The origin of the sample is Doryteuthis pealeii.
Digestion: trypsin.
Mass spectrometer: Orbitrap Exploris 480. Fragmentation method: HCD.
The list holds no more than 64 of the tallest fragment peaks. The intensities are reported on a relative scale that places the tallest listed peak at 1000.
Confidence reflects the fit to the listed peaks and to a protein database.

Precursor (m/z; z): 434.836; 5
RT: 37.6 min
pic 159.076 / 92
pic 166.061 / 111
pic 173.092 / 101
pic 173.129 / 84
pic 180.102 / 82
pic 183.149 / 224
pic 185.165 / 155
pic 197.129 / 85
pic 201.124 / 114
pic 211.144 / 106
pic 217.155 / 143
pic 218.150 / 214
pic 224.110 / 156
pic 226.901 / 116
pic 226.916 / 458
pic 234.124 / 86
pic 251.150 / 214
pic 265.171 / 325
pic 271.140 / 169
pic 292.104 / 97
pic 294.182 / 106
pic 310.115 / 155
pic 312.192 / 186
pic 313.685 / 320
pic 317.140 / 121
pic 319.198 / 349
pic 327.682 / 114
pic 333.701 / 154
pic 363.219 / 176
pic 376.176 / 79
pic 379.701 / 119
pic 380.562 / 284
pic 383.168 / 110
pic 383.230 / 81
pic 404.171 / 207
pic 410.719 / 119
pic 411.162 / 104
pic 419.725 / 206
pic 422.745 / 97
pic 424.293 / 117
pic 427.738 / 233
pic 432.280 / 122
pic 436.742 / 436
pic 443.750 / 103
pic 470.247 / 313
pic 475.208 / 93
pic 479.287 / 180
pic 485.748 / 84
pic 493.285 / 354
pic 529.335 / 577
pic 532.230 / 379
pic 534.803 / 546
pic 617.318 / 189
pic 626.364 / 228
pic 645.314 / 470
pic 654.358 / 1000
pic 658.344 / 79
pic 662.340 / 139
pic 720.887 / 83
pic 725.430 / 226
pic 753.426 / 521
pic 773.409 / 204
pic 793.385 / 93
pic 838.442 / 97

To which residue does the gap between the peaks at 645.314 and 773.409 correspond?
The match is lysine (K): gap 128.095, residue mass 128.095.

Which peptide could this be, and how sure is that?
C(cam)RSAGIKVIM(ox)VTGDHPITAK
Est. probability: 99%
Other candidates: -

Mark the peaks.
529.335 → y5
645.314 → b6
436.742 → b8(2+)
532.230 → b5
493.285 → b9(2+)
319.198 → y3
265.171 → y5(2+)
470.247 → y9(2+)
427.738 → b8-18(2+)
183.149 → int PI-28
218.150 → y2
404.171 → b3
419.725 → y8(2+)
773.409 → b7
617.318 → a6
312.192 → int PIT
310.115 → int GDH
333.701 → y6(2+)
432.280 → y4
317.140 → b2
410.719 → y8-18(2+)
201.124 → y2-17
211.144 → int PI
294.182 → int PIT-18
411.162 → int TGDH
173.092 → int TA
838.442 → y8
475.208 → b4
159.076 → int SA
383.230 → int PITA
376.176 → a3
658.344 → b12-17(2+)

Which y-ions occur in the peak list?
y2, y3, y4, y5, y6, y8 and y9.